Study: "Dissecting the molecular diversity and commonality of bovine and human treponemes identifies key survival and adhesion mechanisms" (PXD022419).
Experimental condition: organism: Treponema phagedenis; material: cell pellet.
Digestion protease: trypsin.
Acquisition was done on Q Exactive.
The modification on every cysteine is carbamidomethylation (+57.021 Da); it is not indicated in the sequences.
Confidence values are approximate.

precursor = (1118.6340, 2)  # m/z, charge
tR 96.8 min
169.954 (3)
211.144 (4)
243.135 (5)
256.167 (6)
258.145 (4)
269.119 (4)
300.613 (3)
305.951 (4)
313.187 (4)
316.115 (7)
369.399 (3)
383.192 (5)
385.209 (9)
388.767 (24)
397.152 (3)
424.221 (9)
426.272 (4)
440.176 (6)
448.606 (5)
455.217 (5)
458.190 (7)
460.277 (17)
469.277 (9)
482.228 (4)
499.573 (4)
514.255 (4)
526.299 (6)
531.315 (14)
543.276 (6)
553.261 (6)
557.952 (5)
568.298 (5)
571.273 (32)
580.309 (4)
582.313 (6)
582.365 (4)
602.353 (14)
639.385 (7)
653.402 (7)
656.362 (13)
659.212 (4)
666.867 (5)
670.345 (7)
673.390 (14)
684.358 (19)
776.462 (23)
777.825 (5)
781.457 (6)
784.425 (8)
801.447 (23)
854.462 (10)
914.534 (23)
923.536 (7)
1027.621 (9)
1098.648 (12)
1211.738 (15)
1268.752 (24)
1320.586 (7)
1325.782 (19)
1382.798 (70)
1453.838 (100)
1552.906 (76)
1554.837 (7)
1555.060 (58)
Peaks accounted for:
m/z 243.135: int(IE)
m/z 256.167: b3
m/z 258.145: y2-H2O
m/z 313.187: int(IQA)
m/z 316.115: int(EEG)
m/z 385.209: b4
m/z 426.272: int(ALIQ)
m/z 460.277: y4
m/z 514.255: b5
m/z 531.315: y5
m/z 543.276: a6
m/z 553.261: b6-H2O
m/z 571.273: b6
m/z 602.353: y6
m/z 656.362: y7-NH3
m/z 673.390: y7
m/z 684.358: b7
m/z 784.425: y8-NH3
m/z 801.447: y8
m/z 854.462: b9
m/z 914.534: y9
m/z 1027.621: y10
m/z 1098.648: y11
m/z 1211.738: y12
m/z 1268.752: y13
m/z 1325.782: y14
m/z 1382.798: y15
m/z 1453.838: y16
m/z 1552.906: y17
Plausible peptides:
1) AAIEEGIVAGGGLALIQAAAALEK, confident
Modified residues: none; Cleavages seen: 18 of 23; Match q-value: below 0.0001; Protein match: Chaperonin GroEL (groL, A0A0B7GQ81); Protein positions: 404-427; Order not shown by the fragments: A1-I3, A21-K24